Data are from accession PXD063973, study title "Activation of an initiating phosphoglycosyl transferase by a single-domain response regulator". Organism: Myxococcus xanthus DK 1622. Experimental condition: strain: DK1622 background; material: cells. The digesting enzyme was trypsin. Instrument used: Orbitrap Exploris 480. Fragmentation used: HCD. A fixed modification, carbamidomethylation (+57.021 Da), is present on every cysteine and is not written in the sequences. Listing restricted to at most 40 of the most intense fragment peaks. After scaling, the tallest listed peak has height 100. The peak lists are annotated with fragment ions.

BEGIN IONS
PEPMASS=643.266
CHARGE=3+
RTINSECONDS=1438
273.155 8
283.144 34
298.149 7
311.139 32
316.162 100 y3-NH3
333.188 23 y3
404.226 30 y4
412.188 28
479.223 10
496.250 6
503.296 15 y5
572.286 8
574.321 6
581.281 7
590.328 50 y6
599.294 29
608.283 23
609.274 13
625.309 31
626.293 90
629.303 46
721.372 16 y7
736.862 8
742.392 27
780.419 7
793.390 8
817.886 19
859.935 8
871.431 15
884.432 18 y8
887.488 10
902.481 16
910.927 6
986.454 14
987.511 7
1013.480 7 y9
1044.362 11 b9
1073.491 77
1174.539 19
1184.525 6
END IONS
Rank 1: YATACCGMEYMSVAASR
Probability: 0.90
Elemental formula: C78H122N22O27S4; Monoisotopic mass: 1926.7733 Da; Intensity explained: 30%; Bond coverage: 7 of 16; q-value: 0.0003; Specificity: one end was not made by the enzyme; Residues whose order the peaks leave open: Y1-M8, A15-R17